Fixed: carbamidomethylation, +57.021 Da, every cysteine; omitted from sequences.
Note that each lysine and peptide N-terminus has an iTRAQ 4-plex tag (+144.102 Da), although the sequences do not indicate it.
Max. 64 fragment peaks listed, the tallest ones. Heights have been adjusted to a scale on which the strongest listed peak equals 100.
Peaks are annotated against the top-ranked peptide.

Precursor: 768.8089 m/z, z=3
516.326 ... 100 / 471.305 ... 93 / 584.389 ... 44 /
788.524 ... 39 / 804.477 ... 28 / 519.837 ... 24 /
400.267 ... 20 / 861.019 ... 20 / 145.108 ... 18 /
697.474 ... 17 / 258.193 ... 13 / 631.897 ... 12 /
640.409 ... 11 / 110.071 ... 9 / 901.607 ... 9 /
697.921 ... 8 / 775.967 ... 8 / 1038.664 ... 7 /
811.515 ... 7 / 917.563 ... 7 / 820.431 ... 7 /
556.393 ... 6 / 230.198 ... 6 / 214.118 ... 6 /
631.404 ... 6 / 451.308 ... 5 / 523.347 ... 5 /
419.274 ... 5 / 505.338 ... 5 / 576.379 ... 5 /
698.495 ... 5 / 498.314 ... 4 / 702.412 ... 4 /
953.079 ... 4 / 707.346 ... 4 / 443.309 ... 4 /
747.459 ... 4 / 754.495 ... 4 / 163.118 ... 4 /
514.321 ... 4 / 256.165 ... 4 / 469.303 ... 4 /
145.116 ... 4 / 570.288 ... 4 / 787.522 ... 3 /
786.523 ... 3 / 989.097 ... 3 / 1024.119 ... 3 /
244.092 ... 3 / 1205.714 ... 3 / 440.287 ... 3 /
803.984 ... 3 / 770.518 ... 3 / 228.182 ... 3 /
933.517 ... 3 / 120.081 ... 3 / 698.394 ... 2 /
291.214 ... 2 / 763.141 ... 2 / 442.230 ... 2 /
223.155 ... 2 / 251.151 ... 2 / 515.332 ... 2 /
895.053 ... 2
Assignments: [(291.21, "y1 +K"), (419.27, "y3 +GA"), (516.33, "y4 +P"), (788.52, "y5 +K"), (901.61, "y6 +I"), (451.31, "y6++"), (1038.66, "y7 +H"), (519.84, "y7++"), (576.38, "y8++ +I"), (640.41, "y9++ +Q"), (697.92, "y10++ +D"), (747.46, "y11++ +V"), (775.97, "y12++ +G"), (804.48, "y13++ +G"), (861.02, "y14++ +L"), (917.56, "y15++ +I"), (953.08, "y16++ +A"), (1024.12, "y18++ +AA"), (258.19, "b1 +L"), (400.27, "b3 +AA"), (471.31, "b4 +A"), (584.39, "b5 +I"), (697.47, "b6 +L"), (754.50, "b7 +G"), (811.52, "b8 +G"), (702.41, "b13++"), (895.05, "b15++ +IK"), (498.31, "y4-H2O"), (631.90, "y9-NH3++"), (230.20, "a1"), (443.31, "a4"), (556.39, "a5"), (763.14, "prec-NH3+++"), (214.12, "AAA internal"), (223.16, "IH-CO internal"), (244.09, "DQ internal"), (251.15, "IH internal"), (256.17, "AAI internal"), (523.35, "HIK internal"), (110.07, "immonium H"), (145.11, "cleaved tag")]
Proposed peptides:
#1 LAAAILGGVDQIHIKPGAK | confident, 99%
Molecular formula: C97[13C]9H182N27[15N]3O26; Monoisotopic mass: 2303.4055 Da; Share of listed intensity explained: 88%; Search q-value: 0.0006; Observed mass: 2303.405 Da

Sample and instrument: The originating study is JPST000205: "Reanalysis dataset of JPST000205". The sample derives from Homo sapiens. The sample: strain: HCT116; material: cells; health: colorectal cancer; itraq mix: metastatic clone (116, 117) vs non-metastatic parent clone (114, 115). Proteins were subjected to digestion with trypsin. Instrument used: LTQ Orbitrap Velos.